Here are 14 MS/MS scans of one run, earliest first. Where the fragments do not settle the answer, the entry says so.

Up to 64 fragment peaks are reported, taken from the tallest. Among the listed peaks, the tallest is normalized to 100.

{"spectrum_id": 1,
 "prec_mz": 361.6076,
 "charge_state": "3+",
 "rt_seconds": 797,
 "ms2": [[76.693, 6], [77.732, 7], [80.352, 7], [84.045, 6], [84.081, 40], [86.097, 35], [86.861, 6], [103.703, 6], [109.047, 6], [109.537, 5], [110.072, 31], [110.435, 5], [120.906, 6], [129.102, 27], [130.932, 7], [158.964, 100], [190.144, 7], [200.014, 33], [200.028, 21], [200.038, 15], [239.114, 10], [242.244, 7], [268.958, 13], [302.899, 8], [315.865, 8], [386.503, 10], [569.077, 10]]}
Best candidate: no peptide assigned

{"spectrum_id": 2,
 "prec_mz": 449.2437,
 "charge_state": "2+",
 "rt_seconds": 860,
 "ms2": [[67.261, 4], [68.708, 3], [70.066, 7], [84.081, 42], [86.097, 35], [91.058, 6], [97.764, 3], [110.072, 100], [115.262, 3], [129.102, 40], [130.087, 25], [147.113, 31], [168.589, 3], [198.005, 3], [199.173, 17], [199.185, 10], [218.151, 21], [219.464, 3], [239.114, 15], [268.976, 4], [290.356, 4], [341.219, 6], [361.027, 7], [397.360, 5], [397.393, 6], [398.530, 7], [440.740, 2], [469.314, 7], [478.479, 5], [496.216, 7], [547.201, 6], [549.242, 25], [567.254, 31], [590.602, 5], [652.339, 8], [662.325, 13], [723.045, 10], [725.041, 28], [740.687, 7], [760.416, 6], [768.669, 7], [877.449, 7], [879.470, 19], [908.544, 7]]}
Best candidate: HTEGAALAK (0.95)
Mass error: +1.4 ppm
Cleavages seen: 6 of 8
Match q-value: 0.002
Peak identities: Imm-H 110.072, Imm-K-NH3 84.081, y1-H2O 129.102, Imm-L/I 86.097, y1 147.113, b6 567.254, y1-NH3 130.087, b6-H2O 549.242, y2 218.151, b2 239.114, b7-H2O 662.325, b5 496.216, y8 760.416

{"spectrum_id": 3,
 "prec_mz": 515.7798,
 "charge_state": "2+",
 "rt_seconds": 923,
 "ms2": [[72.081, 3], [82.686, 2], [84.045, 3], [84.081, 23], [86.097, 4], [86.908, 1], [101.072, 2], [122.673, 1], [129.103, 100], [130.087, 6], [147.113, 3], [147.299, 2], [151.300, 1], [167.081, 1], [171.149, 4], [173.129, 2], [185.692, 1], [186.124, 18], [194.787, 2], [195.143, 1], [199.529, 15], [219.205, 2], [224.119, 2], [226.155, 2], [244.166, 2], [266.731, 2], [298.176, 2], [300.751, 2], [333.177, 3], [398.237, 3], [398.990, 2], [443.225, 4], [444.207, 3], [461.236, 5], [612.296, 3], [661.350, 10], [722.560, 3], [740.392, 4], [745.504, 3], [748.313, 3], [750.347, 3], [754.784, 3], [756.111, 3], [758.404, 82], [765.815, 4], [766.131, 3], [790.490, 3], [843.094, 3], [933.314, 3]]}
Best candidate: no reliable match

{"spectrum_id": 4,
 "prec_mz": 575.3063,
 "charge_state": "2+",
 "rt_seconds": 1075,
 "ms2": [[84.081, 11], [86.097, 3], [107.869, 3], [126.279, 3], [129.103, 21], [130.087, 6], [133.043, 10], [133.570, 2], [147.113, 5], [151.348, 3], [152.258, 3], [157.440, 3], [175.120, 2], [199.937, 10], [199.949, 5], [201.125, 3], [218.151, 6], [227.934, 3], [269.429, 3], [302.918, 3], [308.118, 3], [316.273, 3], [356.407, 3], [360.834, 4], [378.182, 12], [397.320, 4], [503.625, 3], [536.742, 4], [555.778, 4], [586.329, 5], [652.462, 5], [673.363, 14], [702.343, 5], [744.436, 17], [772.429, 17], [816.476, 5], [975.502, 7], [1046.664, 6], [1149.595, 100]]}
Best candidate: RISTGASVC[Carbamidomethyl]AK (0.90)
Mass error: +0.7 ppm
Cleavages seen: 5 of 10
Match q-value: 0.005
Peak identities: y1-H2O 129.103, a8 744.436, b8 772.429, b7 673.363, y3 378.182, Imm-K-NH3 84.081, Imm-C(cam) 133.043, y10-H2O 975.502, y1-NH3 130.087, y2 218.151, y1 147.113, b6 586.329, Imm-L/I 86.097, y2-NH3 201.125

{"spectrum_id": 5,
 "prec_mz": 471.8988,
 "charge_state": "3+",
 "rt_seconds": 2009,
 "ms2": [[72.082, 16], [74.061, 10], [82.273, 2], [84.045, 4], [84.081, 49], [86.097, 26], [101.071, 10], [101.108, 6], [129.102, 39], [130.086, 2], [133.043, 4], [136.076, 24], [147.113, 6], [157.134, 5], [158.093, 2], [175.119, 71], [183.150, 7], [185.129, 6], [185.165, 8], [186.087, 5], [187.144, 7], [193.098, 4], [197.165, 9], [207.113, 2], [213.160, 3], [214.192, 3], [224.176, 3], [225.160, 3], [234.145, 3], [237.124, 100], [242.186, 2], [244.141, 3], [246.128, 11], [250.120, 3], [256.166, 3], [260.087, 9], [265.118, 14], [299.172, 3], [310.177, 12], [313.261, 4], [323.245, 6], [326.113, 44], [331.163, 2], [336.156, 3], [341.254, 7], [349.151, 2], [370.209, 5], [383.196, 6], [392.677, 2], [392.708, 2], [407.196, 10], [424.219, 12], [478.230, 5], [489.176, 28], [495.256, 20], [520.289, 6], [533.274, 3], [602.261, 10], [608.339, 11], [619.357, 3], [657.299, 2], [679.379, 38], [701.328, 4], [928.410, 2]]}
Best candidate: [Acetyl]-MNLSNFGINAYK (0.50); or other (0.50)
Peak identities: Imm-K-NH3 84.081, y1-H2O 129.102, Imm-L/I 86.097, Imm-Y 136.076, y4 495.256, y2 310.177, y5 608.339, b5 602.261, y1++ 74.061, Imm-K 101.108, y1 147.113, y4-NH3 478.230, y1-NH3 130.086

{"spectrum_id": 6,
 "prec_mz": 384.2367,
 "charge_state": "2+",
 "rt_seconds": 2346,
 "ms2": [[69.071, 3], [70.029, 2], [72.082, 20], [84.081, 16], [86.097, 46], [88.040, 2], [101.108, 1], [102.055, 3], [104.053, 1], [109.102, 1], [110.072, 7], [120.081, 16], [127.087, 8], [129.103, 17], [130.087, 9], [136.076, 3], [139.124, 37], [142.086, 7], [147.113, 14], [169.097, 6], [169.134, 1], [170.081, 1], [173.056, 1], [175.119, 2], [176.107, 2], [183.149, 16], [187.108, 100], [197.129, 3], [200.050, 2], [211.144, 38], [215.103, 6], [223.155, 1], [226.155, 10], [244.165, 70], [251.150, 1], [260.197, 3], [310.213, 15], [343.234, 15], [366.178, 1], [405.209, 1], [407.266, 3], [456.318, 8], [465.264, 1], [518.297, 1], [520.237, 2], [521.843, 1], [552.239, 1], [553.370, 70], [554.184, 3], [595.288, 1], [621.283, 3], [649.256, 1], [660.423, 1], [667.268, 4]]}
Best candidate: DVPLVPK (0.90)
Mass error: -0.1 ppm
Cleavages seen: 5 of 6
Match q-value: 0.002
Peak identities: a2 187.108, y2 244.165, y5 553.370, Imm-L/I 86.097, int. PL 211.144, Imm-V 72.082, y1-H2O 129.103, Imm-K-NH3 84.081, int. PL-CO 183.149, y3 343.234, int. VPL 310.213, y1 147.113, y2-H2O 226.155, y1-NH3 130.087, y4 456.318, b2 215.103, int. PLVP 407.266, int. VP 197.129, a1 88.040, Imm-K 101.108, int. VP-CO 169.134

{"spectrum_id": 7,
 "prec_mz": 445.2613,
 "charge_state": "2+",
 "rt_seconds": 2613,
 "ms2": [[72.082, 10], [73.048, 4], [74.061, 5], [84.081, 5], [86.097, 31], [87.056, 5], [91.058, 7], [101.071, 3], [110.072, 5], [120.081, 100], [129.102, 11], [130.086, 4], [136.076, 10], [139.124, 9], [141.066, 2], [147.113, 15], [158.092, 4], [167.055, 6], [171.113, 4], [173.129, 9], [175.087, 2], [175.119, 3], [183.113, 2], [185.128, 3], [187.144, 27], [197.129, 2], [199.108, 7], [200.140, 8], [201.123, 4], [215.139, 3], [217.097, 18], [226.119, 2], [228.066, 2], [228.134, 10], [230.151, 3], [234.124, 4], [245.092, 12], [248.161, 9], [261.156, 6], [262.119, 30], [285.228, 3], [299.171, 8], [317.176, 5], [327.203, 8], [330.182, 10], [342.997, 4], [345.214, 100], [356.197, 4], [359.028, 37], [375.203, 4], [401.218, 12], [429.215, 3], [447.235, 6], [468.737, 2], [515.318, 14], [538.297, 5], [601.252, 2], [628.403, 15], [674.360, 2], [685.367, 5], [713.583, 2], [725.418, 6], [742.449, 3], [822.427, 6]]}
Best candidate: KATLTNNK (0.30); or other (0.70)
Peak identities: Imm-L/I 86.097, y1 147.113, b5 515.318, y1-H2O 129.102, b2 200.140, y2 261.156, Imm-N 87.056, Imm-K-NH3 84.081, Imm-T 74.061, y1-NH3 130.086, y3 375.203, b2-NH3 183.113

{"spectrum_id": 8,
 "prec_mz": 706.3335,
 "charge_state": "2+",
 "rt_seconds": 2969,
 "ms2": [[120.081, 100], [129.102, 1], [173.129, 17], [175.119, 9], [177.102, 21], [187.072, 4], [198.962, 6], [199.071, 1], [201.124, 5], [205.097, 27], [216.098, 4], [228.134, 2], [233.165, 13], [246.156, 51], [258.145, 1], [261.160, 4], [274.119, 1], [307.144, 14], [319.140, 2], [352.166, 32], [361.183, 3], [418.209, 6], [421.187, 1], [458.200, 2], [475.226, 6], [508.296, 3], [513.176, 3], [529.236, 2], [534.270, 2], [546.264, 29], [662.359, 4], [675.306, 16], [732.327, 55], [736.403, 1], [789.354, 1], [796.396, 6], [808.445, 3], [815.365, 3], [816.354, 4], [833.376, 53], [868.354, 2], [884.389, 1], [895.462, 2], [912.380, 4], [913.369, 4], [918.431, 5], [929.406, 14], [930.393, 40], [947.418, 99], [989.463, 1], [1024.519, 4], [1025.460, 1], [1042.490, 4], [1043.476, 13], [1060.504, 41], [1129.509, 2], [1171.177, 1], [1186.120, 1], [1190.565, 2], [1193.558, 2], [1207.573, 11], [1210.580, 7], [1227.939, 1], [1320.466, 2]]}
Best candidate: unassigned

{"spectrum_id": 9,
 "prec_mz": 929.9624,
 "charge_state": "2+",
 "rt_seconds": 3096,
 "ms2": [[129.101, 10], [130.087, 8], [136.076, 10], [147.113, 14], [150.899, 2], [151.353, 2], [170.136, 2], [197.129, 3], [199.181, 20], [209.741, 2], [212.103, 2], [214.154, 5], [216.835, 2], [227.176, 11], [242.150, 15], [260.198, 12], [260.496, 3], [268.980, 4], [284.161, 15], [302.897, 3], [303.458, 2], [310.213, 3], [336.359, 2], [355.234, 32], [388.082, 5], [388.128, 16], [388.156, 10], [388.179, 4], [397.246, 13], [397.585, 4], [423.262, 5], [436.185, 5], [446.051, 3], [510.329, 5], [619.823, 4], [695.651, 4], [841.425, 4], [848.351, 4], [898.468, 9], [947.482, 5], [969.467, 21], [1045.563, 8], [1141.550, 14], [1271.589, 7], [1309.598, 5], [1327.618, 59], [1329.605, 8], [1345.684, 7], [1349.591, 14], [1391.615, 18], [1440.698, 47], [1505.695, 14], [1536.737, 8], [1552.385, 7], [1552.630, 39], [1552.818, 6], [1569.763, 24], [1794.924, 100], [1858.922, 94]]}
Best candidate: unknown

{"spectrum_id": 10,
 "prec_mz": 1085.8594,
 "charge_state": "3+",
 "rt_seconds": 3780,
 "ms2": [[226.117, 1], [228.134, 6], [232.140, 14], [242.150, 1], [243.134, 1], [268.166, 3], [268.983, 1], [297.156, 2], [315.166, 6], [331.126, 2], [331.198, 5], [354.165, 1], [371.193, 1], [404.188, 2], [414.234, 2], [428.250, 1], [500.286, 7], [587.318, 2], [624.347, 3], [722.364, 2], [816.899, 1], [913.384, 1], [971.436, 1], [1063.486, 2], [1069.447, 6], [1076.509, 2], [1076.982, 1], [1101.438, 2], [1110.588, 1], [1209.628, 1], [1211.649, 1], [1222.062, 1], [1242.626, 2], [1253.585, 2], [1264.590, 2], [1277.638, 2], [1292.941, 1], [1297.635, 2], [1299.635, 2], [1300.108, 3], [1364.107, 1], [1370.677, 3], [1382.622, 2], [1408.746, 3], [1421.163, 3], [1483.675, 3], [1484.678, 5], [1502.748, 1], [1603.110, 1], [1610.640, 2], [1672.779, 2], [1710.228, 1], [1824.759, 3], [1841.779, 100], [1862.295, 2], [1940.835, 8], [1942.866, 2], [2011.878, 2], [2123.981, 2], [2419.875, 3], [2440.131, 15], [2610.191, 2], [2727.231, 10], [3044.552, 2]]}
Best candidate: unknown

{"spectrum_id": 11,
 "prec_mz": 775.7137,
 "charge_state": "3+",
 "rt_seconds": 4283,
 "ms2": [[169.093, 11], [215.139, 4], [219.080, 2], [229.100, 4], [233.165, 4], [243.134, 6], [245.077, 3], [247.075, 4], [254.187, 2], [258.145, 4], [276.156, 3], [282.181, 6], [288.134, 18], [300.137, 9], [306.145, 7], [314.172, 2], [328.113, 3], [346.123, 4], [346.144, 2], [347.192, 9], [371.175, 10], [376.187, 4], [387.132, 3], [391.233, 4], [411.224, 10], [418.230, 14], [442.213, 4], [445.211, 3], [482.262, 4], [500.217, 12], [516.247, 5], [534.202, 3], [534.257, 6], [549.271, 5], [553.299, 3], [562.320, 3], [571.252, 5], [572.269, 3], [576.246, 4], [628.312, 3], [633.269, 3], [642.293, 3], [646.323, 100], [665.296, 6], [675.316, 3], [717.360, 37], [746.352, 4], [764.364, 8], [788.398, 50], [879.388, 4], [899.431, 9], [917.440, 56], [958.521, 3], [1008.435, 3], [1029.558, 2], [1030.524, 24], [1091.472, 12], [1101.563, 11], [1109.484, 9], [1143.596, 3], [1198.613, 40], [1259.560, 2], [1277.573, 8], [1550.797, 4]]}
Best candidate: none found

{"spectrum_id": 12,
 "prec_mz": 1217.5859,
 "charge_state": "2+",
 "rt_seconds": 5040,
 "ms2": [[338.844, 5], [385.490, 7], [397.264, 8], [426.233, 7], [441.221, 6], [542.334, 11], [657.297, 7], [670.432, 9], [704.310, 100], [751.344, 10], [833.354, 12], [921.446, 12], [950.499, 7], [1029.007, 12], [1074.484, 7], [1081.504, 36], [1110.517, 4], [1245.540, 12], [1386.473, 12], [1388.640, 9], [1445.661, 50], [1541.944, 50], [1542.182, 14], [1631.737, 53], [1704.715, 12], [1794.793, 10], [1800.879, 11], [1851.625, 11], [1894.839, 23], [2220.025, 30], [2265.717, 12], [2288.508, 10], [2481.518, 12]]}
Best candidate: ITPNITYWGEEFGDSLGIYMK (0.90)
Mass error: +0.4 ppm
Cleavages seen: 7 of 20
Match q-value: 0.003
Peak identities: y14 1631.737, y13 1445.661, y19 2220.025, y15 1794.793, y12 1388.640, b4 426.233, y3 441.221, y19++ 1110.517

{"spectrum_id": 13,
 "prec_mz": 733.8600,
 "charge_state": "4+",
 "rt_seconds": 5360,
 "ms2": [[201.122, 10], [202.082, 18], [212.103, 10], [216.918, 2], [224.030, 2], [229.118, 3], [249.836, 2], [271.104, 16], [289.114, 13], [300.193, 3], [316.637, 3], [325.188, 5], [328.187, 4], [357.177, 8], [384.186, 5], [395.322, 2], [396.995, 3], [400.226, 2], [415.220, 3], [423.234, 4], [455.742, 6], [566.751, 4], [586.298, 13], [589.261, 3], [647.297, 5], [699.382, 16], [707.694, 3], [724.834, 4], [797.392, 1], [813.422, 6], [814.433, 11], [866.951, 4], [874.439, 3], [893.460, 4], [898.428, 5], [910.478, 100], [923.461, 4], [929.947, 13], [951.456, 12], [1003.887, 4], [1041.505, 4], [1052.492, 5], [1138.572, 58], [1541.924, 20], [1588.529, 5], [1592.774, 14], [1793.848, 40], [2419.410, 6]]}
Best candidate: no confident match

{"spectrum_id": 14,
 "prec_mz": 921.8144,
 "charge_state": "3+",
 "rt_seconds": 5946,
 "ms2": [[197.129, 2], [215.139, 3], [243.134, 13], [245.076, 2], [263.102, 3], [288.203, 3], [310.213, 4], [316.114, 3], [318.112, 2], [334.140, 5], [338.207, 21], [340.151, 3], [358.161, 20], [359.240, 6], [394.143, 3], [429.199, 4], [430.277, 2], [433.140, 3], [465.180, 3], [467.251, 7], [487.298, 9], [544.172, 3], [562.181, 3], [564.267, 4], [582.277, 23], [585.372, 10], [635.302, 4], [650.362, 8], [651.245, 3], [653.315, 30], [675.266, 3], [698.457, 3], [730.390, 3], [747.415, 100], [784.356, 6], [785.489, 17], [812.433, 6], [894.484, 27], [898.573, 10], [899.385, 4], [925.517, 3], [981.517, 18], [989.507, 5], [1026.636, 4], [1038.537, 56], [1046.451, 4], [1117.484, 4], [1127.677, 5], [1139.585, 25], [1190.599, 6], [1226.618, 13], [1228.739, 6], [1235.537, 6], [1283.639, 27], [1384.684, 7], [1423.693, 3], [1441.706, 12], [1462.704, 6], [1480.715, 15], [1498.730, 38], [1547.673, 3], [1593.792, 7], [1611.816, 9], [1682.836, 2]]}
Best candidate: none found

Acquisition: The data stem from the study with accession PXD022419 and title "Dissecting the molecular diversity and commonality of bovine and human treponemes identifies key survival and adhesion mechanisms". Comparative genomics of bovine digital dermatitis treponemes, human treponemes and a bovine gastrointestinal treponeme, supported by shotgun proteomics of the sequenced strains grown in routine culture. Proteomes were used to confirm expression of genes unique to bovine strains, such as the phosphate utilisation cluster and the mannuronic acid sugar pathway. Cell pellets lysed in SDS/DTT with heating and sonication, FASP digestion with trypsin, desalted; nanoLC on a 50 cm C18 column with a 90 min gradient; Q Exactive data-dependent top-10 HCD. Sample details: organism: Treponema phagedenis; material: cell pellet. The protease here was trypsin. Tandem mass spectra were obtained on Q Exactive.